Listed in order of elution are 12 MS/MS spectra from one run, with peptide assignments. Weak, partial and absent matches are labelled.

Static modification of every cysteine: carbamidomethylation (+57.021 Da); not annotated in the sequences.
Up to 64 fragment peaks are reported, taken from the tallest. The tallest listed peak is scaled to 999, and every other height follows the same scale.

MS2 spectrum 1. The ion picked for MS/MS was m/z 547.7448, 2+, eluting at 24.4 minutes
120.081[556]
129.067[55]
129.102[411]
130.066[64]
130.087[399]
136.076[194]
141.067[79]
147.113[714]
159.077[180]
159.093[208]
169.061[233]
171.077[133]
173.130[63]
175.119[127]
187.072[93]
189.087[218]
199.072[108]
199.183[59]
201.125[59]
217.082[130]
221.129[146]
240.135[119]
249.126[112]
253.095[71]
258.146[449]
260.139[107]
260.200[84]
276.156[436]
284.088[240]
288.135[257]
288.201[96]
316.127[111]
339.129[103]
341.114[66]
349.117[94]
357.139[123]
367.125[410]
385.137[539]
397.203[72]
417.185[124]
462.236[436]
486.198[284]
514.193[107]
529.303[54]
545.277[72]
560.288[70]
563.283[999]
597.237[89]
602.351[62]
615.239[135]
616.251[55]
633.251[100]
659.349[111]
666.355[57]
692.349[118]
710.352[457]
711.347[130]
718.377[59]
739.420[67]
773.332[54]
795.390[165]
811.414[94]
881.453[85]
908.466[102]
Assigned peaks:
563.283	y4
147.113	y1
120.081	immonium F
385.137	b4
710.352	y5
258.146	y2-H2O
276.156	y2
462.236	y3
129.102	y1-H2O
367.125	b4-H2O
130.087	y1-NH3
288.135	int TW
284.088	b3
169.061	b2-H2O
159.093	immonium W
159.077	a2
221.129	int TF-CO
615.239	b6-H2O
171.077	int D[-18.0106]T-CO
357.139	a4
249.126	int TF
316.127	int WE
199.072	int D[-18.0106]T
260.139	int TW-CO
514.193	b5-H2O
633.251	b6
187.072	b2
397.203	y6-H2O^2+
545.277	y4-H2O
Candidate: EGD[-18.0106]TFTWEK [medium, 65%]; or EGDT[-18.0106]FTWEK [very low, 20%]
The fragments leave the site open.

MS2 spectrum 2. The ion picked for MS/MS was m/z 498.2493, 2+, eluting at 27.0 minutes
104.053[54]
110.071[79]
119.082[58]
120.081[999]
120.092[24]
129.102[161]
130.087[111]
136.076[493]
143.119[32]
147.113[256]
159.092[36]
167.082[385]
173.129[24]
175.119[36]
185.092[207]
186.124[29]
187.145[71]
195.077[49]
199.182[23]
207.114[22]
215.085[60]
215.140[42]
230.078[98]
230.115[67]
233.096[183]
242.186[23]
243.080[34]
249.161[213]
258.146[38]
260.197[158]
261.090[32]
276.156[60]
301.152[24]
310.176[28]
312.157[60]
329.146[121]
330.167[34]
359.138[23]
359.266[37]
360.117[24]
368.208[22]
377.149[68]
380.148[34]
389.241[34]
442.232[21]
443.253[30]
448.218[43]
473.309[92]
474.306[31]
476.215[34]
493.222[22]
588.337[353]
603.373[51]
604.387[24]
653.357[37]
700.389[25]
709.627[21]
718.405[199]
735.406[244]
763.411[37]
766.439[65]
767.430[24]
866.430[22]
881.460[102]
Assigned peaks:
120.081	immonium F
588.337	y5
147.113	y1
735.406	y6
233.096	a2
129.102	y1-H2O
260.197	y2
329.146	int N[+0.9840]NV
130.087	y1-NH3
230.078	int N[+0.9840]N
473.309	y4
377.149	int FN[+0.9840]N
104.053	immonium M
359.266	y3
243.080	b2-H2O
476.215	int FN[+0.9840]NV
261.090	b2
242.186	y2-H2O
368.208	y6^2+
442.232	int N[+0.9840]NVL
Candidate: EMFN[+0.9840]NVLK [fairly high, 95%]

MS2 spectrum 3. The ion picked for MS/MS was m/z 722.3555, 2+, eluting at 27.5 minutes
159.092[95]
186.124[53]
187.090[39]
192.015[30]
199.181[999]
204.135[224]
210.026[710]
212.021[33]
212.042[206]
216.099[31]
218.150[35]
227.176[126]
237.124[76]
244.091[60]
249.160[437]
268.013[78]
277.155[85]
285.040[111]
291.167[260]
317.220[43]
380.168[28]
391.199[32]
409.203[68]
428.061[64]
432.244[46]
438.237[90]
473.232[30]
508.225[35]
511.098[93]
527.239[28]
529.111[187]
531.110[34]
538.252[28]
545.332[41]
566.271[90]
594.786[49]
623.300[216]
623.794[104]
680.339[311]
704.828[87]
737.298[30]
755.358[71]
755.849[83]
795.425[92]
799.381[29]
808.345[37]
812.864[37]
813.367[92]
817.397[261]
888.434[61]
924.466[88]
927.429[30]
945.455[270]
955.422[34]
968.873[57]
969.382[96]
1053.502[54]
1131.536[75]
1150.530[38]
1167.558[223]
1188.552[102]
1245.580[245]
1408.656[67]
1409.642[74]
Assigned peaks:
249.160	a2
1167.558	y10
795.425	y7
924.466	y8
277.155	b2
1053.502	y9
432.244	y4
317.220	y3
545.332	y5
1150.530	y10-NH3
218.150	y2
391.199	b3
Candidate: YINEESYLDVAK [high, 98%]

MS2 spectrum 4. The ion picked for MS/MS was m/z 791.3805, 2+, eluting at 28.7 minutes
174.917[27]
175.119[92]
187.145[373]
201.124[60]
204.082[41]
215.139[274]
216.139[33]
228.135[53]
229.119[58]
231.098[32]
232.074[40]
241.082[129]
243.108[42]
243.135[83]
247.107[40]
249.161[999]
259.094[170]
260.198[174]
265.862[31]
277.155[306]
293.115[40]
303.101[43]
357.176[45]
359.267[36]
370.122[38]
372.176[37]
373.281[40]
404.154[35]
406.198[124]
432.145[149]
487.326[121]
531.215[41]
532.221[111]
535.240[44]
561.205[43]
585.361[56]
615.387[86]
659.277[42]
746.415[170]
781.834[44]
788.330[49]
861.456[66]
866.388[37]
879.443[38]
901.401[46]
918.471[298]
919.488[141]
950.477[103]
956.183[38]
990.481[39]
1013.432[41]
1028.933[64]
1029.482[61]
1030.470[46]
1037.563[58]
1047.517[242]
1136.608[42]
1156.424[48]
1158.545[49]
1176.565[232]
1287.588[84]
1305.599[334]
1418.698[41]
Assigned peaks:
249.161	a2
1305.599	y11
277.155	b2
918.471	y8
215.139	int LE-CO
1047.517	y9
1176.565	y10
260.198	y2
746.415	y6
259.094	int EE
241.082	int EE-H2O
406.198	b3
487.326	y4
615.387	y5
1287.588	y11-H2O
243.135	int LE
861.456	y7
228.135	int NI
1158.545	y10-H2O
1030.470	y9-NH3
535.240	b4
243.108	int QN
1418.698	y12
373.281	y3
372.176	int LEE
231.098	int EE-CO
Candidate: YLEEEGDMQNIIK [high, 99%]

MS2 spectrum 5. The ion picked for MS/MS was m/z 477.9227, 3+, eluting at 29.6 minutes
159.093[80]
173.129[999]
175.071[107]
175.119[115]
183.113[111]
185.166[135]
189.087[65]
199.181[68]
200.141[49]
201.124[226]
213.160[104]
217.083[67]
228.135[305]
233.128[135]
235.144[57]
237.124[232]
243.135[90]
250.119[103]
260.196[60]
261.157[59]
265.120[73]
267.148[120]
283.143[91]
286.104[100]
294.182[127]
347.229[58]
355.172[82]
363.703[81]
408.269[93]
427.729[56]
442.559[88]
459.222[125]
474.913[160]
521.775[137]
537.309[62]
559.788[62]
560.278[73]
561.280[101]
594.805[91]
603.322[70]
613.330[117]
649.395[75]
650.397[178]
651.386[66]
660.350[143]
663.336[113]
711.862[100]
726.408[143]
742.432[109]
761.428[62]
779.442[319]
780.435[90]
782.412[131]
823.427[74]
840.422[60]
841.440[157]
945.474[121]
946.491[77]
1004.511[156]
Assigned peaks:
173.129	a2
201.124	b2
841.440	y7
1004.511	y8
726.408	y6
613.330	y5
183.113	b2-H2O
823.427	y7-H2O
559.788	y9^2+
347.229	y3
Candidate: SLLNYDIHELSK [high, 99%]

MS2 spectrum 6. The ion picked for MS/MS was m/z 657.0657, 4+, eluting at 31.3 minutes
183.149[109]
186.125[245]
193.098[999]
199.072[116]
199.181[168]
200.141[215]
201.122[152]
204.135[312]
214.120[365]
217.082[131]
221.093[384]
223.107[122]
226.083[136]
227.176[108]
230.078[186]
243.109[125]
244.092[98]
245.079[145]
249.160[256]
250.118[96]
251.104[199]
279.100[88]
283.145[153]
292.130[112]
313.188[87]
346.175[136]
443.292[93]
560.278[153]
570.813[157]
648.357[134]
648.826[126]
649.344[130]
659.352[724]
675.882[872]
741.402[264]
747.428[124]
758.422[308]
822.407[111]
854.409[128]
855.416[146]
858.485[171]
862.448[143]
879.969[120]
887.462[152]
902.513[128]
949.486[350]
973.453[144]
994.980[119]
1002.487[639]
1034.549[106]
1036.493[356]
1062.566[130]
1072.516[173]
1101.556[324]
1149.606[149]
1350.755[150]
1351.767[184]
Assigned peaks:
193.098	a2
675.882	y12^2+
221.093	b2
204.135	y2
741.402	y13^2+
186.125	y2-H2O
1351.767	y12 M+1
570.813	y10^2+
1350.755	y12
902.513	y8
292.130	b3
Candidate: GYATDETENYMPLTHHYATLLGK [fairly high, 90%]

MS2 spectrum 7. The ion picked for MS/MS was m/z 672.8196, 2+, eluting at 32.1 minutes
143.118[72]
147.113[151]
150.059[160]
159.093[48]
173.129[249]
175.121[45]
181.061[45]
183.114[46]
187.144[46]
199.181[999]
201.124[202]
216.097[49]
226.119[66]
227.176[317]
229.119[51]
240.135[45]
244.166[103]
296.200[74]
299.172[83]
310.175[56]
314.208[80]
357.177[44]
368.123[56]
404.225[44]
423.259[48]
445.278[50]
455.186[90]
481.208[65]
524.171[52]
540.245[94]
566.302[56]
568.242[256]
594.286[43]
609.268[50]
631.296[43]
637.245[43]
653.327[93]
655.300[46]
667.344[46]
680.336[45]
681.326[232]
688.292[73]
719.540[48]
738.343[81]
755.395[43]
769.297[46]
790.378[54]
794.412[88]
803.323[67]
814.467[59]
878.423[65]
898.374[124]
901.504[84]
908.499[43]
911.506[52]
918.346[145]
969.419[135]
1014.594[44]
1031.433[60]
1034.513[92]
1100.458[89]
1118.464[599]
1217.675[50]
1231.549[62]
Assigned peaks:
199.181	a2
1118.464	y10
227.176	b2
173.129	int LS-CO
201.124	int LS
150.059	y1
918.346	y8
1100.458	y10-H2O
794.412	b7
314.208	b3
296.200	b3-H2O
688.292	y6
803.323	y7
481.208	int IDDH
1231.549	y11
1031.433	y9
368.123	int DDH
229.119	int ID
183.114	int LS-H2O
Candidate: LLSIDDHIGCAM [high, 99%]

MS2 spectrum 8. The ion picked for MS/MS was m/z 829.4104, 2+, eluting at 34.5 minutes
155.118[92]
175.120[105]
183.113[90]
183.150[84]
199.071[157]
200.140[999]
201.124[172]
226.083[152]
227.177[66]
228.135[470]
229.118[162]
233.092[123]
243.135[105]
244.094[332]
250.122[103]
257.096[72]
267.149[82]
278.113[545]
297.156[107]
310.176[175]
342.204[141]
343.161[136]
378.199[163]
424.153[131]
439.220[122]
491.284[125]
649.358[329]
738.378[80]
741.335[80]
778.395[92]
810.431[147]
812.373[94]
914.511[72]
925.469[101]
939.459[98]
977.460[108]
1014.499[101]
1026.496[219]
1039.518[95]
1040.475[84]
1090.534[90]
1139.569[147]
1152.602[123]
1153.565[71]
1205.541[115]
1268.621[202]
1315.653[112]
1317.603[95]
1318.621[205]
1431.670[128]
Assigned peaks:
200.140	a2
228.135	b2
649.358	y5
342.204	int IID
439.220	y3
925.469	y7
1317.603	y10
1039.518	y8
778.395	y6
Candidate: NIIDYNFEPIYEK [high, 99%]

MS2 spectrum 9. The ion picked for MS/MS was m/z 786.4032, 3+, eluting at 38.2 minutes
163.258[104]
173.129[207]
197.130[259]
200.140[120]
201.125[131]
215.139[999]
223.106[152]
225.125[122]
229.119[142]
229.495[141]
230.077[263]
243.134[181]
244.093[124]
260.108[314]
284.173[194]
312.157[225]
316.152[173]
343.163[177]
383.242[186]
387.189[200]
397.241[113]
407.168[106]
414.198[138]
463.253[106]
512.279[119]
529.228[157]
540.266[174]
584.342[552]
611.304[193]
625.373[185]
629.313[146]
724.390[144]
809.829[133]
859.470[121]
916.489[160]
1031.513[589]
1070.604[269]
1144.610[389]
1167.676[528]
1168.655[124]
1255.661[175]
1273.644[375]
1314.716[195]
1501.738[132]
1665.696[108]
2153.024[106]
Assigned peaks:
215.139	a2
1031.513	y9
1144.610	y10
1273.644	y11
230.077	int ND
312.157	b3-H2O
173.129	int LS-CO
387.189	int SLDA
284.173	y2
611.304	b6-H2O
383.242	y3
625.373	y5
243.134	b2
343.163	int IND
540.266	b5-H2O
316.152	int SLD
916.489	y8
629.313	b6
724.390	b7-H2O
229.119	int LD
414.198	int DAIN
1501.738	y13
201.125	int LS
244.093	int N[+0.9840]GA
225.125	b2-H2O
859.470	y7
512.279	y4
Candidate: ELSLDAINDIELN[+0.9840]GAYIEVHK [high, 99%]

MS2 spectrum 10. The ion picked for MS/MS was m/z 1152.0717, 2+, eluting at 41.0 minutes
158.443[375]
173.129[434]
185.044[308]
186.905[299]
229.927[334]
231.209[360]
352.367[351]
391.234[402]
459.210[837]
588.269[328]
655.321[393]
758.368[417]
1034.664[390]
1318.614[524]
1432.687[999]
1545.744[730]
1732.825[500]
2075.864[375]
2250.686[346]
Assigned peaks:
1432.687	y12
459.210	b4
1545.744	y13
1318.614	y11
173.129	a2
758.368	b6
391.234	y3
Candidate: SLEELWLNNNNIDN[+0.9840]LEMIK [very low, 30%]; or SLEELWLNNNN[+0.9840]IDNLEMIK [very low, 25%]; or SLEELWLNNN[+0.9840]NIDNLEMIK [very low, 15%]; or SLEELWLNN[+0.9840]NNIDNLEMIK [very low, 15%]
The fragments leave the site open.

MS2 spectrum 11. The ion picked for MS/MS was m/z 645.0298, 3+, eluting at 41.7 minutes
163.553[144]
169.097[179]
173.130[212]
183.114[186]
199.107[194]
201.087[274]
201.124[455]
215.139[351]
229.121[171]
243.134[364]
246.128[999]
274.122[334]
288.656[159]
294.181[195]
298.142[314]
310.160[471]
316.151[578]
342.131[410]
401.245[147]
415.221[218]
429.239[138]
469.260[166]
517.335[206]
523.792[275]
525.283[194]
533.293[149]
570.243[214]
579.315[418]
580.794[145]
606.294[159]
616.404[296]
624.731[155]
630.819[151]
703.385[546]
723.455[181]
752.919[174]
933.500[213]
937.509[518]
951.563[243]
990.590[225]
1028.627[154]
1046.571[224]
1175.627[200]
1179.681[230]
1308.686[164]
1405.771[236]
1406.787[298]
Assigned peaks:
316.151	b3
703.385	y12^2+
201.124	b2
342.131	int PED
298.142	b3-H2O
1406.787	y12 M+1
951.563	y8
1405.771	y12
1179.681	y10
415.221	int SDIV
570.243	int PEDID
173.130	a2
183.114	b2-H2O
723.455	y6
752.919	y13^2+
429.239	b4
Candidate: LSDIVPEDIDILNHLVK [fairly high, 90%]

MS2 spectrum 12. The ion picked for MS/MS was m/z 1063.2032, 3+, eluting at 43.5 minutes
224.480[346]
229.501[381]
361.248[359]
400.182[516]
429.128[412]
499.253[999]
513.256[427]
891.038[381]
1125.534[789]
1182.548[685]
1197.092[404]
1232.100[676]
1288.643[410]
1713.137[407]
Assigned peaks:
499.253	b5
1125.534	y20^2+
1182.548	y21^2+
1232.100	y22^2+
400.182	b4
1288.643	y23^2+
361.248	y3
Candidate: ANVDVIIVNGAISDIAQHFCDTNN[+0.9840]IMTLK [very low, 35%]; or ANVDVIIVNGAISDIAQHFCDTN[+0.9840]NIMTLK [very low, 35%]; or ANVDVIIVN[+0.9840]GAISDIAQHFCDTNNIMTLK [very low, 10%]; or ANVDVIIVNGAISDIAQ[+0.9840]HFCDTNNIMTLK [very low, 5%]
The fragments leave the site open.

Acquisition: Conditions of this sample: organism: Plasmodium falciparum; strain: NF54; extract: streptavidin pull-down of biotinylated proteins; method: nanoLC-MS/MS Orbitrap Exploris 480 DDA positive mode. Digestion enzyme: trypsin. Fragmentation: HCD.